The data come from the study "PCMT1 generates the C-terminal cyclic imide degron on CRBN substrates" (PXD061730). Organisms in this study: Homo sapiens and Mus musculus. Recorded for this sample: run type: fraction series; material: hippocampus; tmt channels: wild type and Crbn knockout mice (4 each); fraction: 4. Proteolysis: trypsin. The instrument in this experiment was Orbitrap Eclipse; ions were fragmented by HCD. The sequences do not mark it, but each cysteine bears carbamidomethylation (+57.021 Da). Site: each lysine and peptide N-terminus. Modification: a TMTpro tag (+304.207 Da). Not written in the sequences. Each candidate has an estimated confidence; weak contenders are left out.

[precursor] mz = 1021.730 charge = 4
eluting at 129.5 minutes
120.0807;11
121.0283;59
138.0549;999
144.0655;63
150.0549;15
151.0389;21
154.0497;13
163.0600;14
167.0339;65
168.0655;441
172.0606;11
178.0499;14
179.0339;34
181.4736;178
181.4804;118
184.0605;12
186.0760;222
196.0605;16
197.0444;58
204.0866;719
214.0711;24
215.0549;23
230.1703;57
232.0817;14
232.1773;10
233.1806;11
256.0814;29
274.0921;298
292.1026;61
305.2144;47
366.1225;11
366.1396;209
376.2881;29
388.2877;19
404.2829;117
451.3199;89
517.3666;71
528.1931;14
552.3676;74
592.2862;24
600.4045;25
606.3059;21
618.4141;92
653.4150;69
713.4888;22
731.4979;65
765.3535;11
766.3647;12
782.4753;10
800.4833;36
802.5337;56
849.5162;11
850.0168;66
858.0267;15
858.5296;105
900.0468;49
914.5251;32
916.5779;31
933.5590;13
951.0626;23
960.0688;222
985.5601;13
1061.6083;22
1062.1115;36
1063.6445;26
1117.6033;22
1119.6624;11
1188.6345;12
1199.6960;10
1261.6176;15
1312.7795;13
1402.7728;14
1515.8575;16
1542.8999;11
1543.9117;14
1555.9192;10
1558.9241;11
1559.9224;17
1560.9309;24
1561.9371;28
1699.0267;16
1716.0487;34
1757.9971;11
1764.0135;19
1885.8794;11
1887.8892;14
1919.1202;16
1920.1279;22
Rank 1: VLTLAN[+2366.8253]FTTK via the M+1 peak
Match confidence: 90%
Competing matches: none in contention
Modified residues: an N-glycan of composition HexNAc4Hex6NeuAc2 on N6 | Molecular formula: C157[13C]14H282N20[15N]4O87 | Calculated mass: 4081.8731 Da | Matched intensity: 77% | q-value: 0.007 | Protein: Thy-1 membrane glycoprotein (Thy1, P01831) | Residues: 89-98 | Taxon: Mus musculus | Precursor neutral mass: 4082.891 Da (M+1 peak) | Order not shown by the fragments: none
Peak identities: imm. F (120.0807), HexNAc fragment oxonium (138.0549), HexNAc fragment oxonium (144.0655), HexNAc-2H2O oxonium (168.0655), HexNAc-H2O oxonium (186.0760), HexNAc oxonium (204.0866), NeuAc-H2O oxonium (274.0921), NeuAc oxonium (292.1026), cleaved tag (305.2144), HexHexNAc oxonium (366.1396), a1 (376.2881), b1 (404.2829), y1 (451.3199), b2 (517.3666), Hex2HexNAc oxonium (528.1931), y2 (552.3676), b3-H2O (600.4045), b3 (618.4141), y3 (653.4150), b4-H2O (713.4888), b4 (731.4979), y4-H2O (782.4753), y4 (800.4833), b5 (802.5337), Y0++ (858.5296), y5 (914.5251), b6 (916.5779), Y1++ (960.0688), y6 (985.5601), Y2++ (1061.6083), Y2++ 13C (1062.1115), b7 (1063.6445), y8 (1199.6960), y9 (1312.7795), Y0 (1716.0487), Y1 (1919.1202), Y1 13C (1920.1279)